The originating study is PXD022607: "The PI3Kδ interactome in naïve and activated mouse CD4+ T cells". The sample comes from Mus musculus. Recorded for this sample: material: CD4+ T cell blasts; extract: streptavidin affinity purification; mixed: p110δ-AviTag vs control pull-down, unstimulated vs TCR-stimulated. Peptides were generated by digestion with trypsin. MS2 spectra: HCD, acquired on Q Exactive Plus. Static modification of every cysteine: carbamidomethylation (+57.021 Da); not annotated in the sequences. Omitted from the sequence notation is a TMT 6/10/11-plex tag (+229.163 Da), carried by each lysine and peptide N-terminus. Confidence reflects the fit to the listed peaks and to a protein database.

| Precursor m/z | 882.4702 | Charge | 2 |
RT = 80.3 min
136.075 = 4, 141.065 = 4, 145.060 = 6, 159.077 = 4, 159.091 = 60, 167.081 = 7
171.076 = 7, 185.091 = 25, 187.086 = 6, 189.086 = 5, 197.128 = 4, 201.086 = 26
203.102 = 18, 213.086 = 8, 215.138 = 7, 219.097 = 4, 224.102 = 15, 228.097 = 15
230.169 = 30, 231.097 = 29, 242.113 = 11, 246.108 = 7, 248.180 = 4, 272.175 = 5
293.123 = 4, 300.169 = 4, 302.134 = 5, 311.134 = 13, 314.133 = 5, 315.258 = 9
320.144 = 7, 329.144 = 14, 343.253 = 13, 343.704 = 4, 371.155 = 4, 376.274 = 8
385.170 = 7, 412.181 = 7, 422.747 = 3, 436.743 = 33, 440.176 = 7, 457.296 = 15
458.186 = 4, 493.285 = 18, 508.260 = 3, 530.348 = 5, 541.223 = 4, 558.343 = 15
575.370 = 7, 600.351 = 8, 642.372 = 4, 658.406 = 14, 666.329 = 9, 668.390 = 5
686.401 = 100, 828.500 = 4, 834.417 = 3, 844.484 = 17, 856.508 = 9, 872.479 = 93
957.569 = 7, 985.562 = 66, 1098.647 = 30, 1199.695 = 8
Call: INTQWLLTSGTTEA
Reliability: firm
Modified residues: only the fixed ones
Formula: C75[13C]4H127N18[15N]O26
Calculated mass: 1762.9304 Da
Share of listed intensity explained: 75%
Species: Streptomyces avidinii
Neutral mass: 1762.926 Da
Residues the ladder does not order: S9-T11, E13-A14
Fragment annotation:
  141.065 GT-H2O internal
  145.060 SG internal
  159.077 GT internal
  159.091 imm W
  171.076 TS-H2O internal
  185.091 TT-H2O internal
  189.086 TS internal
  197.128 LT-H2O internal
  201.086 y2-H2O
  203.102 TT internal
  213.086 TE-H2O internal
  215.138 LT internal
  219.097 y2
  228.097 TSG-H2O internal
  230.169 cleaved tag
  231.097 TE internal
  246.108 TSG internal
  272.175 WL-CO internal
  300.169 WL internal
  302.134 y3-H2O
  315.258 a1
  320.144 y3
  343.253 b1
  457.296 b2
  530.348 a3
  558.343 b3
  658.406 a4
  668.390 b4-H2O
  686.401 b4
  844.484 a5
  872.479 b5
  957.569 a6
  985.562 b6
  1098.647 b7
  1199.695 b8